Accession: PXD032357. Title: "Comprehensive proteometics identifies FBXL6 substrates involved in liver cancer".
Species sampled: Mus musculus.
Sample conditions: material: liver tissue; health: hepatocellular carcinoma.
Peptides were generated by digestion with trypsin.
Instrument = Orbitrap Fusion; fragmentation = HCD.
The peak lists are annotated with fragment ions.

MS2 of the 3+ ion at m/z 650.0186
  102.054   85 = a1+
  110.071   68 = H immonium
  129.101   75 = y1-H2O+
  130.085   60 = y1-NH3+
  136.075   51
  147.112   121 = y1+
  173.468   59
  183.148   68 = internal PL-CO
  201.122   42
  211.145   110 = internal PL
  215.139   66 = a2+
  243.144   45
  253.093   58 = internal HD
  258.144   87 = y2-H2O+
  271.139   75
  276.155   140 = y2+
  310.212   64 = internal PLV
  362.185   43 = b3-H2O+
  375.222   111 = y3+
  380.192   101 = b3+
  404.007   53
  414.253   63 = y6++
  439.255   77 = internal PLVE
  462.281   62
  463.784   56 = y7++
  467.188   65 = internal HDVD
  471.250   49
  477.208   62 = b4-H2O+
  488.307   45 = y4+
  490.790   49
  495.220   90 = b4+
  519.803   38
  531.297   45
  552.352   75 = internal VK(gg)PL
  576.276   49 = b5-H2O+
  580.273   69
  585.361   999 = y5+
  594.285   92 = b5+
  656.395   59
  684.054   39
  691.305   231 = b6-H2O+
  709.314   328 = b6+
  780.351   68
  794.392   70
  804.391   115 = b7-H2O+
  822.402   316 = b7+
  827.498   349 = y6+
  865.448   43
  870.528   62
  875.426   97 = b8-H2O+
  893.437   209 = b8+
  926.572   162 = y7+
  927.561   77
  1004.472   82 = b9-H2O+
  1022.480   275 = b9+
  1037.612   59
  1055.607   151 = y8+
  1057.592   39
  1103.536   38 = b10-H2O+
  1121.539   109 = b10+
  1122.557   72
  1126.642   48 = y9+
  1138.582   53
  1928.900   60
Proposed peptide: ELHDVDLAEVK(gg)PLVEK
Assignment confidence: 99%
Mods: a diglycine remnant of ubiquitin on K11; Share of listed intensity explained: 80%; From protein: Protein NDRG1 (Ndrg1, Q62433); Order taken from the database: E1-H3